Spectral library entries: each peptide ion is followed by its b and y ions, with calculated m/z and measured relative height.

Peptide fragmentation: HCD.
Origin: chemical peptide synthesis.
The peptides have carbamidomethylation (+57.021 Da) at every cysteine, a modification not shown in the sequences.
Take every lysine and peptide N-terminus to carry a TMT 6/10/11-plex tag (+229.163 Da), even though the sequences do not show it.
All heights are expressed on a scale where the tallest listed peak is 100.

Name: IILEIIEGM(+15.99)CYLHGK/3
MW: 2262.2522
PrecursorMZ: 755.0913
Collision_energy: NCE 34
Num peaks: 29
285.682 66 y3^2+
342.224 14 y4^2+
343.254 31 b1
376.276 26 y1
423.755 7 y5^2+
433.297 100 y2
456.338 15 b2
503.771 16 y6^2+
569.422 9 b3
570.356 92 y3
577.288 4 y7^2+
605.799 19 y8^2+
670.320 7 y9^2+
683.440 34 y4
698.465 31 b4
726.862 5 y10^2+
783.404 4 y11^2+
811.549 41 b5
846.503 11 y5
847.926 3 y12^2+
904.468 3 y13^2+
915.988 7 b13^2+
924.633 24 b6
961.010 4 y14^2+
1006.534 7 y6
1053.676 18 b7
1110.697 8 b8
1257.733 3 b9
1693.911 3 b12

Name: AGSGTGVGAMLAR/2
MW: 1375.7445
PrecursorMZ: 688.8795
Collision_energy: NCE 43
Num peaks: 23
175.119 100 y1
246.156 14 y2
301.207 32 b1
358.229 17 b2
359.240 10 y3
445.261 13 b3
490.281 6 y4
502.282 11 b4
561.318 5 y5
603.330 15 b5
618.339 9 y6
660.351 59 b6
717.408 4 y7
759.420 16 b7
774.429 9 y8
816.441 41 b8
875.477 5 y9
887.478 46 b9
932.498 6 y10
1018.519 17 b10
1019.530 13 y11
1076.552 16 y12
1131.603 3 b11

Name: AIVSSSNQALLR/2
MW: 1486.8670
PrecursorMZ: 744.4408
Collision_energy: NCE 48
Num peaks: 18
175.119 60 y1
288.203 10 y2
301.207 100 b1
401.287 5 y3
414.291 61 b2
472.324 7 y4
513.360 38 b3
600.383 26 y5
687.424 11 b5
714.426 3 y6
774.456 9 b6
801.458 3 y7
888.499 12 b7
975.522 5 y9
1016.557 4 b8
1074.590 5 y10
1087.594 1 b9
1187.674 2 y11

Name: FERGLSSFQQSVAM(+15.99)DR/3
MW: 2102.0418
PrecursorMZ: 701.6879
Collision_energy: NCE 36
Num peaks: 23
175.119 100 y1
290.146 14 y2
331.695 11 b3^2+
360.206 4 b4^2+
377.239 7 b1
460.264 7 b6^2+
503.780 18 b7^2+
506.281 11 b2
508.218 11 y4
577.314 18 b8^2+
607.287 4 y5
641.343 46 b9^2+
694.319 18 y6
705.372 46 b10^2+
748.888 50 b11^2+
798.423 21 b12^2+
822.377 11 y7
833.941 21 b13^2+
950.436 4 y8
964.972 4 b15^2+
1006.552 7 b7
1153.620 7 b8
1281.679 7 b9

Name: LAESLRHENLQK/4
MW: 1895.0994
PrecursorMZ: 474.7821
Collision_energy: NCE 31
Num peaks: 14
252.671 4 y2^2+
309.213 3 y3^2+
376.276 87 y1
389.222 9 b8^3+
427.237 50 b9^3+
464.931 19 b10^3+
504.334 50 y2
507.618 4 b11^3+
518.809 16 b7^2+
583.330 21 b8^2+
617.418 9 y3
640.351 100 b9^2+
696.893 22 b10^2+
899.551 1 b6

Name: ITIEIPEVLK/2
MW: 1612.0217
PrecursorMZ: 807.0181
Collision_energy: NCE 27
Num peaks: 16
343.254 41 b1
376.276 24 y1
444.302 14 b2
489.360 11 y2
557.386 19 b3
588.428 11 y3
686.429 41 b4
799.513 84 b5
814.524 100 y5
927.608 15 y6
1025.608 7 b7
1056.650 14 y7
1124.676 5 b8
1169.734 9 y8
1237.760 8 b9
1270.782 23 y9

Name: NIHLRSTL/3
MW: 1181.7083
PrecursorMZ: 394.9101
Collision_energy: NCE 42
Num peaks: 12
132.102 4 y1
233.150 2 y2
297.682 8 b3^2+
344.213 100 b1
354.224 1 b4^2+
363.716 2 y6^2+
432.274 2 b5^2+
457.297 28 b2
476.283 18 y4
589.367 13 y5
594.356 6 b3
726.426 3 y6

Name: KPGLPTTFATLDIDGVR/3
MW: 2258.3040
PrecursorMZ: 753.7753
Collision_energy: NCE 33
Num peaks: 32
175.119 25 y1
294.218 26 b1^2+
331.209 100 y3
371.255 17 b3^2+
427.797 100 b4^2+
446.236 5 y4
476.323 7 b5^2+
526.847 34 b6^2+
559.320 51 y5
577.371 54 b7^2+
587.428 43 b1
650.905 40 b8^2+
674.347 21 y6
686.424 52 b9^2+
703.370 11 y13^2+
736.948 28 b10^2+
741.502 6 b3
787.431 20 y7
788.422 6 y15^2+
793.490 5 b11^2+
836.949 6 y16^2+
851.003 45 b12^2+
854.586 34 b4
888.479 32 y8
959.516 38 y9
965.059 15 b14^2+
993.569 3 b15^2+
1106.584 22 y10
1207.632 17 y11
1308.679 7 y12
1405.732 23 y13
1672.891 5 y16

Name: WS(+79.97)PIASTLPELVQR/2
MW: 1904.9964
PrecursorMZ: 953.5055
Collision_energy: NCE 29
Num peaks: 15
175.119 14 y1
303.178 4 y2
402.246 4 y3
416.250 19 b1
515.330 14 y4
583.248 33 b2
741.425 21 y6
793.385 7 b4
854.509 5 y7
864.422 7 b5
955.557 4 y8
1042.589 16 y9
1113.626 11 y10
1165.586 6 b8
1323.763 100 y12

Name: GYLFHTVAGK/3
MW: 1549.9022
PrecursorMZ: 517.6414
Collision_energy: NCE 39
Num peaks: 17
287.192 5 b1
376.276 11 y1
421.258 2 y6^2+
424.237 28 b5^2+
433.297 48 y2
450.255 33 b2
474.761 24 b6^2+
504.334 100 y3
524.295 2 b7^2+
559.813 1 b8^2+
563.339 75 b3
588.324 1 b9^2+
603.403 48 y4
704.450 32 y5
710.407 99 b4
841.509 2 y6
847.466 3 b5

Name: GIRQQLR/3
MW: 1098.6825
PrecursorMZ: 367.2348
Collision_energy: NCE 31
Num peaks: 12
175.119 100 y1
278.692 21 b3^2+
287.192 23 b1
288.203 21 y2
342.721 6 b4^2+
400.276 31 b2
406.751 45 b5^2+
407.256 25 y6^2+
416.262 25 y3
463.293 20 b6^2+
544.320 27 y4
556.377 7 b3

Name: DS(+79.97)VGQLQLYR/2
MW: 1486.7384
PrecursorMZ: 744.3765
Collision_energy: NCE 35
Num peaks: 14
175.119 78 y1
338.182 19 y2
345.197 100 b1
451.266 14 y3
512.195 10 b2
579.325 19 y4
668.285 6 b4
692.409 15 y5
796.344 26 b5
820.468 6 y6
877.489 42 y7
909.428 11 b6
976.557 44 y8
1037.487 6 b7

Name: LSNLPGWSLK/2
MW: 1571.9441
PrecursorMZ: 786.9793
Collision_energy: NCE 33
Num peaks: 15
343.254 22 b1
376.276 29 y1
430.286 10 b2
489.360 6 y2
544.329 44 b3
576.392 17 y3
657.413 54 b4
819.493 5 y5
916.545 100 y6
997.567 5 b7
1029.629 11 y7
1084.599 6 b8
1143.672 5 y8
1197.683 5 b9
1230.704 16 y9

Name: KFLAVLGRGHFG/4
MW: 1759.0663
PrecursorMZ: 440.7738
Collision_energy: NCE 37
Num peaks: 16
223.108 27 y2
294.218 11 b1^2+
367.752 40 b2^2+
424.294 81 b3^2+
448.636 30 b8^3+
459.812 100 b4^2+
467.643 17 b9^3+
509.347 34 b5^2+
513.329 64 b10^3+
565.889 8 b6^2+
594.399 18 b7^2+
630.311 18 y6
700.961 8 b9^2+
743.395 28 y7
842.463 8 y8
918.618 9 b4